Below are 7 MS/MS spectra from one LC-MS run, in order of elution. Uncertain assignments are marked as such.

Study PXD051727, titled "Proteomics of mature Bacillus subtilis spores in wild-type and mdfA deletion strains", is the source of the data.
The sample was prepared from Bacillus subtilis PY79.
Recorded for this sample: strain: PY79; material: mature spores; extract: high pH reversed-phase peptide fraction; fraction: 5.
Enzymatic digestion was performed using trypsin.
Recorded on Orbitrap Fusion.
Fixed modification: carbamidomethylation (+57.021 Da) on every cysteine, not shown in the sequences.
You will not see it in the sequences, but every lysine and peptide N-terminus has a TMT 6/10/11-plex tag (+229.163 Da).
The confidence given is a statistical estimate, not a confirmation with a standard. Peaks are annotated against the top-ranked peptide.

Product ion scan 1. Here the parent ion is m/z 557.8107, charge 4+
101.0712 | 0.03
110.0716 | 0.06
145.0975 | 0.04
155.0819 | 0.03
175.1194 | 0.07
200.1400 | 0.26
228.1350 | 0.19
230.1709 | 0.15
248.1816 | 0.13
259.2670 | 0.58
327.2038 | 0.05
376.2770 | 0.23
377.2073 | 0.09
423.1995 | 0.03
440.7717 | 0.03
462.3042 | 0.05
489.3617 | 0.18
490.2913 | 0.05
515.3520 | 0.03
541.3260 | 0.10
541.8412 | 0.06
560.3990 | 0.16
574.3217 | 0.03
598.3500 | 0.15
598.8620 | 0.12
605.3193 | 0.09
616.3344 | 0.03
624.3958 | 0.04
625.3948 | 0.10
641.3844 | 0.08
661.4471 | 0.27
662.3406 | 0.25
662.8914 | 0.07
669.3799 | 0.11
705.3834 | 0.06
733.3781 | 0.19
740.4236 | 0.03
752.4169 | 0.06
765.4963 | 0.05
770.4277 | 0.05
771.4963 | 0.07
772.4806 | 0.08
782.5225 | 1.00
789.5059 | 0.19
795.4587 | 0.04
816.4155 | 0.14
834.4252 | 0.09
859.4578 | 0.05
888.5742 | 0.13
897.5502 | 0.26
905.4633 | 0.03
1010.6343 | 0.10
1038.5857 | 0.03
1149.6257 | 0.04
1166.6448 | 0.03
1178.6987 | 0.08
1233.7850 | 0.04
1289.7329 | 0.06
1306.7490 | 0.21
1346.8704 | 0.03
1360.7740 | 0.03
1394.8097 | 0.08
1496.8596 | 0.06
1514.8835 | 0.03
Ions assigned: 175.1194 [y1 +R] | 782.5225 [y4 +HIK] | 897.5502 [y5 +N(+0.98)] | 1010.6343 [y6 +L] | 1394.8097 [y10] | 377.2073 [b1 +M(+15.99)] | 490.2913 [b2 +I] | 605.3193 [b3 +D] | 662.3406 [b4 +G] | 733.3781 [b5 +A] | 834.4252 [b6 +T] | 905.4633 [b7 +A] | 515.3520 [y2-17] | 765.4963 [y4-17] | 1178.6987 [y8-17] | 1306.7490 [y9-17] | 669.3799 [b5-64] | 770.4277 [b6-64] | 816.4155 [b6-18] | 705.3834 [a5] | 101.0712 [immonium Q] | 110.0716 [immonium H] | 230.1709 [intact tag]
Rank 1: M(+15.99)IDGATAQNALN(+0.98)HIKR
Conf.: 0.99
Mods: oxidation on M1 and deamidation on N12; Mass error: -0.5 ppm; Protein match: Dihydrolipoyllysine-residue acetyltransferase component of pyruvate dehydrogenase complex (pdhC, P21883); Precursor neutral mass: 2227.214 Da

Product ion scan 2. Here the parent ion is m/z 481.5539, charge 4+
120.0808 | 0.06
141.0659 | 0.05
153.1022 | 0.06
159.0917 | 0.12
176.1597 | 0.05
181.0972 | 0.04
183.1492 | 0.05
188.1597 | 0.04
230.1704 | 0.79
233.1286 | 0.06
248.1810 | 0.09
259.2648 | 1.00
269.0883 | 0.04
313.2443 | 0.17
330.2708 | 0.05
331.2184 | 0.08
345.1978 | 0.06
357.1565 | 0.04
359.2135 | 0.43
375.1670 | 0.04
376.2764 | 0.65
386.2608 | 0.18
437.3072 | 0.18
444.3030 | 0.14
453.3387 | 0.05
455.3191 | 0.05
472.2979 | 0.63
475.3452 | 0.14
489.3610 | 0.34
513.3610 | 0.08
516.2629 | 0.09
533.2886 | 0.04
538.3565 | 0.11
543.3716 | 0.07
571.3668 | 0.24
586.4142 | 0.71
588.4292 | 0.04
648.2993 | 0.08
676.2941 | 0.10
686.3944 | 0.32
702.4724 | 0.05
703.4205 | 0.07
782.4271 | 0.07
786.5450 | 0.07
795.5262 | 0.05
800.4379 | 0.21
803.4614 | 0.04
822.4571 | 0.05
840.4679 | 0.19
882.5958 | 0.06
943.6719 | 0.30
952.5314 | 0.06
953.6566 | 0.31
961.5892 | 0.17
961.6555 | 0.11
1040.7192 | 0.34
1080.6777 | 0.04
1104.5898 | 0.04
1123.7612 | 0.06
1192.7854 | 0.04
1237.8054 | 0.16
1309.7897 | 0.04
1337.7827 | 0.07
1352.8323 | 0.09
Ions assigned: 376.2764 [y1 +K] | 489.3610 [y2 +L] | 586.4142 [y3 +P] | 943.6719 [y4 +K] | 1040.7192 [y5 +P] | 1123.7612 [y6 +T(-18.01)] | 1237.8054 [y7 +N] | 1352.8323 [y8 +D] | 359.2135 [b1 +E] | 472.2979 [b2 +L] | 571.3668 [b3 +V] | 686.3944 [b4 +D] | 800.4379 [b5 +N] | 1337.7827 [b8 +T(-18.01)PK] | 782.4271 [b5-18] | 331.2184 [a1] | 444.3030 [a2] | 543.3716 [a3] | 1309.7897 [a8] | 153.1022 [int T(-18.01)P-28] | 181.0972 [int T(-18.01)P] | 455.3191 [int PK] | 538.3565 [int T(-18.01)PK] | 230.1704 [intact tag]
Rank 1: ELVDNT(-18.01)PKPLK
Conf.: 0.90
Mods: dehydration on T6; Mass error: +2.9 ppm; Protein match: Large ribosomal subunit protein bL12 (rplL, P02394); Precursor neutral mass: 1922.186 Da

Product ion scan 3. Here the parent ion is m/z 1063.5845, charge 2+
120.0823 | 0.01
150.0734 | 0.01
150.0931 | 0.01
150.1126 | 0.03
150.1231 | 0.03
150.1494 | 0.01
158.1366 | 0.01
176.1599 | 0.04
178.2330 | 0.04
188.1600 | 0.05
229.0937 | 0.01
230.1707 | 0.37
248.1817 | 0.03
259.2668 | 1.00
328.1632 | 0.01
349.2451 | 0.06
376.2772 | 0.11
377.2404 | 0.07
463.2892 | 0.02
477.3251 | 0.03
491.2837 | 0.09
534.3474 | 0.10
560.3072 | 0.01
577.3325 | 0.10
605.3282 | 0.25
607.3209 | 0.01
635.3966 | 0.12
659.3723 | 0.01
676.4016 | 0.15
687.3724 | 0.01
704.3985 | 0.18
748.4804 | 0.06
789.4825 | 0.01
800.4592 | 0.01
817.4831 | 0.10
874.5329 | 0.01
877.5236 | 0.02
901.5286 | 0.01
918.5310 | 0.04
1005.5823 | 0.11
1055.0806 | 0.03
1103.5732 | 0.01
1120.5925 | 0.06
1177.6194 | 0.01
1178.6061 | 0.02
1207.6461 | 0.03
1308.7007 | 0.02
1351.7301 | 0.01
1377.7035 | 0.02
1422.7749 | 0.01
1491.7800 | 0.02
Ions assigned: 376.2772 [y1 +K] | 477.3251 [y2 +T] | 534.3474 [y3 +G] | 635.3966 [y4 +T] | 748.4804 [y5 +I] | 877.5236 [y6 +E] | 1005.5823 [y8 +GA] | 1207.6461 [y10 +SN(+0.98)] | 1308.7007 [y11 +T] | 377.2404 [b1 +F] | 491.2837 [b2 +N] | 605.3282 [b3 +N] | 704.3985 [b4 +V] | 817.4831 [b5 +L] | 918.5310 [b6 +T] | 1120.5925 [b8 +SN(+0.98)] | 1177.6194 [b9 +G] | 1377.7035 [b11 +AE] | 687.3724 [b4-17] | 800.4592 [b5-17] | 1103.5732 [b8-17] | 349.2451 [a1] | 463.2892 [a2] | 577.3325 [a3] | 676.4016 [a4] | 789.4825 [a5] | 229.0937 [int NN] | 328.1632 [int NNV] | 120.0823 [immonium F] | 230.1707 [intact tag]
Rank 1: FNNVLTSN(+0.98)GAEITGTK with an M+1 precursor
Conf.: 0.90
Mods: deamidation on N8; Protein match: Small ribosomal subunit protein bS6 (rpsF, P21468); Precursor neutral mass: 2125.154 Da (M+1 peak)

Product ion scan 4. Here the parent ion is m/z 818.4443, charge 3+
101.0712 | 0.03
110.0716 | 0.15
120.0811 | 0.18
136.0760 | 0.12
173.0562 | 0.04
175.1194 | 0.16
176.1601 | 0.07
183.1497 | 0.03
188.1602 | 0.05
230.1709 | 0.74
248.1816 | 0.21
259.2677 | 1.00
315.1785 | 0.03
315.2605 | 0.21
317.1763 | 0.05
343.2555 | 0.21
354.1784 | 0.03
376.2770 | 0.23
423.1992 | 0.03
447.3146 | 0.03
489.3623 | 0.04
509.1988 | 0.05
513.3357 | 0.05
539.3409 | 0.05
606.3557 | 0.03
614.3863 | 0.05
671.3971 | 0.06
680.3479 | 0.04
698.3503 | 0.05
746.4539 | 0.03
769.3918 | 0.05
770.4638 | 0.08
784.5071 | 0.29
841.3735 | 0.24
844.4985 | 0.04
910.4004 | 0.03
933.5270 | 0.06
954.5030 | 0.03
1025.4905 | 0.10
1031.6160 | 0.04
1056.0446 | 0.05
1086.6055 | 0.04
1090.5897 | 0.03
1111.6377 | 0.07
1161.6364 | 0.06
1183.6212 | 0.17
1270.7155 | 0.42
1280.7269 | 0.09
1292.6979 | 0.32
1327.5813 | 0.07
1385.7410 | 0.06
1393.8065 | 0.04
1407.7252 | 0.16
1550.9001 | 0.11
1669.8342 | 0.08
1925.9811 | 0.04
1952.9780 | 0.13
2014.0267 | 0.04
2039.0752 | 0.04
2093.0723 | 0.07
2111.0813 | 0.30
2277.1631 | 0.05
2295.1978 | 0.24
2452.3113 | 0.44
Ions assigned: 175.1194 [y1 +R] | 784.5071 [y7] | 1270.7155 [y13] | 1407.7252 [y14 +D(+21.98)] | 2014.0267 [y20] | 2111.0813 [y21 +P] | 1056.0446 [y21^2] | 343.2555 [b1 +I] | 671.3971 [b5] | 770.4638 [b6 +V] | 933.5270 [b7 +Y] | 1183.6212 [b9 +ID(+21.98)] | 1669.8342 [b15] | 2093.0723 [y21-18] | 315.2605 [a1] | 136.0760 [immonium Y] | 230.1709 [intact tag]
Rank 1: IPSGSVYIDGSGIGDIGNIVLR + a sodium ion in place of a proton (+21.982 Da) (site open)
Conf.: 0.40
Precursor neutral mass: 2452.311 Da

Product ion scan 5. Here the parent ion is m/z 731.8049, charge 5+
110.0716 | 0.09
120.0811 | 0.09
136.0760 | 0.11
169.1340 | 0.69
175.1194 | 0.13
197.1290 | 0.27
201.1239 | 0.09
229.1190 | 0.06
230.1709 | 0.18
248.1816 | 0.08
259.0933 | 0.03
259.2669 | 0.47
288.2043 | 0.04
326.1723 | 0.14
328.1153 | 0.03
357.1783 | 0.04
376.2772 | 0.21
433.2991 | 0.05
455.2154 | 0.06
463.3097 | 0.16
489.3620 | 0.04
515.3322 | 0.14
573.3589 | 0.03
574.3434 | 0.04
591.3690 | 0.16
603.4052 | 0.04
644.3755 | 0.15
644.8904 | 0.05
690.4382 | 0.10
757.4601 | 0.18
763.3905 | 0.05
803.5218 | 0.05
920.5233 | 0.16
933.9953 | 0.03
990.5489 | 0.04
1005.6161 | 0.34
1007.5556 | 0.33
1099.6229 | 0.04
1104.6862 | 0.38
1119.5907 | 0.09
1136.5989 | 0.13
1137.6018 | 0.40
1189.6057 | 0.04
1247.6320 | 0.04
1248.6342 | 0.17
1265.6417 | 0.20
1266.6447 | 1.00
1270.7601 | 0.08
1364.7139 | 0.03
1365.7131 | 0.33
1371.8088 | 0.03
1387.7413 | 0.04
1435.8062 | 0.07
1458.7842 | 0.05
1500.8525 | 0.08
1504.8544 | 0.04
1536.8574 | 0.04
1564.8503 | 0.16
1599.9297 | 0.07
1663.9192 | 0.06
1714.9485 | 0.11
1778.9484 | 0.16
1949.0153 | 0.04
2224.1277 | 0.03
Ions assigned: 376.2772 [y1 +K] | 463.3097 [y2 +S] | 591.3690 [y3 +Q] | 690.4382 [y4 +V] | 803.5218 [y5 +L] | 1005.6161 [b5] | 1104.6862 [b6 +V] | 644.8904 [b8^2 +PS] | 1435.8062 [b9 +M(+15.99)] | 1564.8503 [b10 +E] | 1663.9192 [b11 +V] | 1778.9484 [b12 +D] | 2224.1277 [b16] | 573.3589 [y3-18] | 574.3434 [y3-17] | 1266.6447 [y21-17^2] | 1270.7601 [b8-18] | 1371.8088 [b9-64] | 1500.8525 [b10-64] | 1599.9297 [b11-64] | 1714.9485 [b12-64] | 1949.0153 [b14-18] | 1536.8574 [a10] | 120.0811 [immonium F] | 230.1709 [intact tag]
Rank 1: VGFKDVPSM(+15.99)EVDSTQELSLVDVLVQSK with an M+2 precursor
Conf.: 0.98
Mods: oxidation on M9; Protein match: Tyrosine--tRNA ligase 1 (tyrS1, P22326); Precursor neutral mass: 3653.988 Da (M+2 peak)

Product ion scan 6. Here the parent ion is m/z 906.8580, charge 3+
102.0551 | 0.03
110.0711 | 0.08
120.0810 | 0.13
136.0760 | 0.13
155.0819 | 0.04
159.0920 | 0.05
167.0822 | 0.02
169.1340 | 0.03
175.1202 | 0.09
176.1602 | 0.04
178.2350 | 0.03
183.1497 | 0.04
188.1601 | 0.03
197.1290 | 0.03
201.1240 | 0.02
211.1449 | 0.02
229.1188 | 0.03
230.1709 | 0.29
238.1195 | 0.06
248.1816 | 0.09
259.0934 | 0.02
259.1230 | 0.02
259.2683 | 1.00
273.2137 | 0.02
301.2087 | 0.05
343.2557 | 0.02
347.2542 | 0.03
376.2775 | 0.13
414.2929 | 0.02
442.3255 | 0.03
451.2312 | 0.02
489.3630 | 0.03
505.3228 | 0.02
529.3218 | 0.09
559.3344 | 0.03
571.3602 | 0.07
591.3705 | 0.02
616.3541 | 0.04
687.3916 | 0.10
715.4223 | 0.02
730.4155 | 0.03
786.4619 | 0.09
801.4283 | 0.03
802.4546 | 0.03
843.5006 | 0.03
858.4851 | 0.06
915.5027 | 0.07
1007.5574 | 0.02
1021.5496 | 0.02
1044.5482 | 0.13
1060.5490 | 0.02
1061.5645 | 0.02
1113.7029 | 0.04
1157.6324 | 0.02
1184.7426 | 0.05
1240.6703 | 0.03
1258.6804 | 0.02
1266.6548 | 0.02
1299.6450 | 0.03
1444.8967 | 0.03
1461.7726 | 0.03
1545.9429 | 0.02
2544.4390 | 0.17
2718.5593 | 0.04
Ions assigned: -
Rank 1: unknown
Precursor neutral mass: 2717.552 Da

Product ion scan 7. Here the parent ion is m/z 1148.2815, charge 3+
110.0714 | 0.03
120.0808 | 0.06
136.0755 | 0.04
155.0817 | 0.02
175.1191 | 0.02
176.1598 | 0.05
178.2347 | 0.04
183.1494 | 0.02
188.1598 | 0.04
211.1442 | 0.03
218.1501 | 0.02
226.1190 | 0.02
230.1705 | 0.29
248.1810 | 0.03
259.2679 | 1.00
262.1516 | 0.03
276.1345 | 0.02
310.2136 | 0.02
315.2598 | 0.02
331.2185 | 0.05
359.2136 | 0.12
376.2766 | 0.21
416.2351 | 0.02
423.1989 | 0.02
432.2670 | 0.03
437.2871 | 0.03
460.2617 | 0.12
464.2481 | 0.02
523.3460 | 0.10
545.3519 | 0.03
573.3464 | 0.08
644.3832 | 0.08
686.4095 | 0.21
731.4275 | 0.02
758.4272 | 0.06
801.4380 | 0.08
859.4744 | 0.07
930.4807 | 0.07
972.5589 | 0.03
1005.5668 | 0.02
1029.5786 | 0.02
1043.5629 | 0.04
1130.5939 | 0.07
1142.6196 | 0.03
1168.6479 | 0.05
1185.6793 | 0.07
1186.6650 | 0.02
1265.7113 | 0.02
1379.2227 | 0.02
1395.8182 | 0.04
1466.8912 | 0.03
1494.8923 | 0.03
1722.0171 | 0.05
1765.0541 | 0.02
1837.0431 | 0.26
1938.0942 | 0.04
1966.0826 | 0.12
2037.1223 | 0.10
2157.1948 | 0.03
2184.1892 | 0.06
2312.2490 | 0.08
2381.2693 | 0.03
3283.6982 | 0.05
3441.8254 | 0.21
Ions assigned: 376.2766 [y1 +K] | 523.3460 [y2 +F] | 686.4095 [y3 +Y] | 801.4380 [y4 +D] | 930.4807 [y5 +E] | 1043.5629 [y6 +I] | 1130.5939 [y7 +S] | 359.2136 [b1 +E] | 460.2617 [b2 +T] | 573.3464 [b3 +I] | 644.3832 [b4 +A] | 758.4272 [b5 +N] | 859.4744 [b6 +T] | 972.5589 [b7 +L] | 1029.5786 [b8 +G] | 1185.6793 [b9 +R] | 1395.8182 [b11 +PL] | 1494.8923 [b12 +V] | 1722.0171 [b14 +LN] | 1837.0431 [b15 +D] | 1966.0826 [b16 +E] | 2037.1223 [b17 +A] | 2184.1892 [b18 +F] | 2312.2490 [b19 +Q] | 1168.6479 [b9-17] | 1265.7113 [b10-17] | 2381.2693 [b20-18] | 331.2185 [a1] | 432.2670 [a2] | 545.3519 [a3] | 1466.8912 [a12] | 1938.0942 [a16] | 3441.8254 [p] | 183.1494 [int PL-28] | 211.1442 [int PL] | 276.1345 [int FQ] | 310.2136 [int PLV] | 120.0808 [immonium F] | 136.0755 [immonium Y] | 230.1705 [intact tag]
Rank 1: ETIANTLGRPLVLNDEAFQSIEDYFK with an M+1 precursor
Conf.: 0.98
Mods: only the fixed ones; Protein match: Putative competence-damage inducible protein (cinA, P46323); Precursor neutral mass: 3441.823 Da (M+1 peak)